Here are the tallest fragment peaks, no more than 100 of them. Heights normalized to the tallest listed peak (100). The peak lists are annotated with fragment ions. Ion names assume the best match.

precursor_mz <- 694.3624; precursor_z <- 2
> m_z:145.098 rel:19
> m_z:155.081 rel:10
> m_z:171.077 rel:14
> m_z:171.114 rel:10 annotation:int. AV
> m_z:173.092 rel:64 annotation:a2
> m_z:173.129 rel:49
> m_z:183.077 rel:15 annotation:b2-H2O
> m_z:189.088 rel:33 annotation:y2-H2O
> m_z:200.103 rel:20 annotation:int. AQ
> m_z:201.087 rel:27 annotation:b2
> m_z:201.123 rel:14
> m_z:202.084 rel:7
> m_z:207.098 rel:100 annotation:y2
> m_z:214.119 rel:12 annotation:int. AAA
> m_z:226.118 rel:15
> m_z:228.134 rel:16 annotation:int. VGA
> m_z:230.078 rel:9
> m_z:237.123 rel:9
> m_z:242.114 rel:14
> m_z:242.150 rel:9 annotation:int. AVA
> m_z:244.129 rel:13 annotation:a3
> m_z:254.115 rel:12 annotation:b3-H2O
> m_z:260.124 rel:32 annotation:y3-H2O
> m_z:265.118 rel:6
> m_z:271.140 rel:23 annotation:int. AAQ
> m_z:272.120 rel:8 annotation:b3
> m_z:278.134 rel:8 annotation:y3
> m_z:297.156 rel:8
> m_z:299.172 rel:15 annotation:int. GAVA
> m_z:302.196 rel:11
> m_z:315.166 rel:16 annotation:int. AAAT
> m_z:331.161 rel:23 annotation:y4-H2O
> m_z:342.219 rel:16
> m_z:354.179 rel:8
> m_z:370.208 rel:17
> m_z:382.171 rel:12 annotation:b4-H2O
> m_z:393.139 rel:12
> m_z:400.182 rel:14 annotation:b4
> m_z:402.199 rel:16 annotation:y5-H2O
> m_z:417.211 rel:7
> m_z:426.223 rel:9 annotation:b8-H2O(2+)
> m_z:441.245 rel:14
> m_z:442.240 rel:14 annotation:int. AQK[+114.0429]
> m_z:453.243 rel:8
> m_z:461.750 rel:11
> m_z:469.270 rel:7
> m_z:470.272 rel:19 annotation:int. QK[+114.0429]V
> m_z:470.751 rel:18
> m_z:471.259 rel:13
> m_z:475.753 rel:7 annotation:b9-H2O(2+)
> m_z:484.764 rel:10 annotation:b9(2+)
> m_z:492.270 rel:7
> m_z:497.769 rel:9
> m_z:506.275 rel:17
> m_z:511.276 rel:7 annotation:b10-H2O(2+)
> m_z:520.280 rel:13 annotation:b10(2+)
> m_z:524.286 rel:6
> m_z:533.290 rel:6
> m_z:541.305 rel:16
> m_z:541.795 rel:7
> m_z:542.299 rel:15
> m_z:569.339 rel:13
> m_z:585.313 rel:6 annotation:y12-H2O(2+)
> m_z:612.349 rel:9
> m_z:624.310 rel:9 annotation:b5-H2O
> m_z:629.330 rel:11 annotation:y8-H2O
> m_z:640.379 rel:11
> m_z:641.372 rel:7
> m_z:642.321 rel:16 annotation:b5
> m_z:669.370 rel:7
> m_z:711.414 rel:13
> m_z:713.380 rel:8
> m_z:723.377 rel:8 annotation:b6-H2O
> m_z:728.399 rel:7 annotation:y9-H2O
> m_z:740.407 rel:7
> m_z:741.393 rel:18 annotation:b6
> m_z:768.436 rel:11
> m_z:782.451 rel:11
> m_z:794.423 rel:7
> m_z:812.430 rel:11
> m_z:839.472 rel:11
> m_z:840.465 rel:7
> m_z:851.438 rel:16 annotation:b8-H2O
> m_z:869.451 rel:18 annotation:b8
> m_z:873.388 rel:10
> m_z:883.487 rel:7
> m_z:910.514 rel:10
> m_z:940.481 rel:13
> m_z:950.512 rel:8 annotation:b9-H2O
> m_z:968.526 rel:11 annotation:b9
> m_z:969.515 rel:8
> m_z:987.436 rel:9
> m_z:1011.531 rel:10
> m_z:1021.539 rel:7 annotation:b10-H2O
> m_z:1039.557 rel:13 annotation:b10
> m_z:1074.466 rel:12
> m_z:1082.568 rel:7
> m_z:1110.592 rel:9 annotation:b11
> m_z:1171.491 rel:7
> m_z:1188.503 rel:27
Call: EAAQK[+114.0429]VGAVAAATS - near certain, 99%
Modified residues: a diglycine remnant of ubiquitin on K5 | Precursor mass error: -0.0 ppm | Bonds covered: 10 of 13 | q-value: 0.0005 | From protein: Polyadenylate-binding protein 4 (PABPC4, Q13310) | Location: 631-644 | Measured neutral mass: 1386.710 Da | Stretches of unproven order: E1-A2, G7-A8, T13-S14

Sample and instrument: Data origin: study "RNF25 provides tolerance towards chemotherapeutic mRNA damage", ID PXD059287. The specimen is from Homo sapiens. The study asks how cells tolerate RNA damage caused by the chemotherapeutic nucleoside analogue azacytidine, and identifies RNF25 as a resistance factor and GCN1/GCN2 as mediators of the integrated stress response. Triple-SILAC-labelled HAP1 cells of different genotypes (control AAVS, RNF25, GCN1 or GCN2 knockout) were treated with cytidine or azacytidine for 4 hours. Labels were pooled, and ubiquitylome (diGly) and phosphoproteome enrichments were analysed. Sample details: strain: HAP1; material: cells; dose: 5 µM; time: 4 hours; extract: diGly (ubiquitin remnant) peptide enrichment. Digestion of the proteins employed trypsin. Fragmentation: HCD; instrument: Q Exactive Plus.